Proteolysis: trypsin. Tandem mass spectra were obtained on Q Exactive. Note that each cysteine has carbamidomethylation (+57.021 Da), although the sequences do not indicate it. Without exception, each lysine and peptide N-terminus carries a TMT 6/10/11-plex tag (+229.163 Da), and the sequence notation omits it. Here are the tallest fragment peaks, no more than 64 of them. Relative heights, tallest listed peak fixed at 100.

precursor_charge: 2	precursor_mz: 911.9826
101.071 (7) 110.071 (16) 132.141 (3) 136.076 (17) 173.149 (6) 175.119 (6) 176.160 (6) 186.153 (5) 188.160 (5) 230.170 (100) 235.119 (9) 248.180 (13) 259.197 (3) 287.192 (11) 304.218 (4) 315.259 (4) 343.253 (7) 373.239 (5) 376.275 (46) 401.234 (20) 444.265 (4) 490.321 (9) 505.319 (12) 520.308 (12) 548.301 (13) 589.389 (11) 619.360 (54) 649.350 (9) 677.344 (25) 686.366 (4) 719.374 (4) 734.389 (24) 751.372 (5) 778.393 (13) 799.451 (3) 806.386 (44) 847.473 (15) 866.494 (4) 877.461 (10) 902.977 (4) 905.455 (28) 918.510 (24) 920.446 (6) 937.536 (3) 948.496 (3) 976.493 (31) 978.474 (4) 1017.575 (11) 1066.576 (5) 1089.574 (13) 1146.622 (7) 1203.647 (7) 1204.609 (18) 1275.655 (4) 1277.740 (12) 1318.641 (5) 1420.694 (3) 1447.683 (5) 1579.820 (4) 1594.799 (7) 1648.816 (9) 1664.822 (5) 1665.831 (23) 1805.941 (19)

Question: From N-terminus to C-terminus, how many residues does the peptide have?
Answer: It contains 12 residues.

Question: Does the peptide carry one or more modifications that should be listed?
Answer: None to report.

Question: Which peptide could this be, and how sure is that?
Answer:
1) GNFEEVAIDNEK (prob. 99%)

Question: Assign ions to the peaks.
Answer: cleaved tag 230.17, a1 259.20, b1 287.19, a2 373.24, y1 376.28, b2 401.23, y2 505.32, a3 520.31, b3 548.30, y3 619.36, a4 649.35, b4 677.34, y4 734.39, a5 778.39, b5 806.39, y5 847.47, a6 877.46, precursor-H2O^2 902.98, b6 905.46, y6 918.51, a7 948.50, b7 976.49, y7 1017.58, b8 1089.57, y8 1146.62, b9 1204.61, y9 1275.66, b10 1318.64, b11 1447.68

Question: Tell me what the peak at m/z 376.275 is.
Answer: m/z 376.275 is assigned as y1, that is, the last residue (K), charge 1+.